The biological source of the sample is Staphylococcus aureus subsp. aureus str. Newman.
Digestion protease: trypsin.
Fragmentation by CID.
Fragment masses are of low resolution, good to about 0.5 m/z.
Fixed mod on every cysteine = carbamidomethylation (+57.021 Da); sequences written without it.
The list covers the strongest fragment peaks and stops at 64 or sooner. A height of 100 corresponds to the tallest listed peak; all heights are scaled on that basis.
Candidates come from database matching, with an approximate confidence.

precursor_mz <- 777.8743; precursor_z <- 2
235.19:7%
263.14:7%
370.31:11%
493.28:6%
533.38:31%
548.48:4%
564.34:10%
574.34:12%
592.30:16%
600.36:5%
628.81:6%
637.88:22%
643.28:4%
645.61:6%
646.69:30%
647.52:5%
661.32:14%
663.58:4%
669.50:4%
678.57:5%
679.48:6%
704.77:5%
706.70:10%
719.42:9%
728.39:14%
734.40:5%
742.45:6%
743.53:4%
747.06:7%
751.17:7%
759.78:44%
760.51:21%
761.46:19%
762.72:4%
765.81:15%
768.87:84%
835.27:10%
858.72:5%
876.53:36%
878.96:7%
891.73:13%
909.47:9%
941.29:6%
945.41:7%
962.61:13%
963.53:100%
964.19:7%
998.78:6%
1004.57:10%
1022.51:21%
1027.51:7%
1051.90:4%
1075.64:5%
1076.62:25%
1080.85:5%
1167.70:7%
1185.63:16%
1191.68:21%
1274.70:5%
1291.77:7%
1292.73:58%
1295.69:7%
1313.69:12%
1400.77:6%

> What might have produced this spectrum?
1. VYTDLSDDLYQSK(+8.01)	confident

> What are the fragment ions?
370.31 [y3], 533.38 [y4], 761.46 [y6], 876.53 [y7], 963.53 [y8], 1076.62 [y9], 1191.68 [y10], 1292.73 [y11], 728.39 [y12 2+], 263.14 [b2], 592.30 [b5], 679.48 [b6], 909.47 [b8], 1022.51 [b9], 1185.63 [b10], 1313.69 [b11], 1400.77 [b12], 1274.70 [y11-H2O], 637.88 [y11-H2O 2+], 719.42 [y12-H2O 2+], 574.34 [b5-H2O], 661.32 [b6-H2O], 1004.57 [b9-H2O], 1167.70 [b10-H2O], 1295.69 [b11-H2O], 235.19 [a2], 564.34 [a5], 768.87 [p-H2O 2+]

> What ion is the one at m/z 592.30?
Peak m/z 592.30 -> b5: the first 5 residues (VYTDL), charge 1+.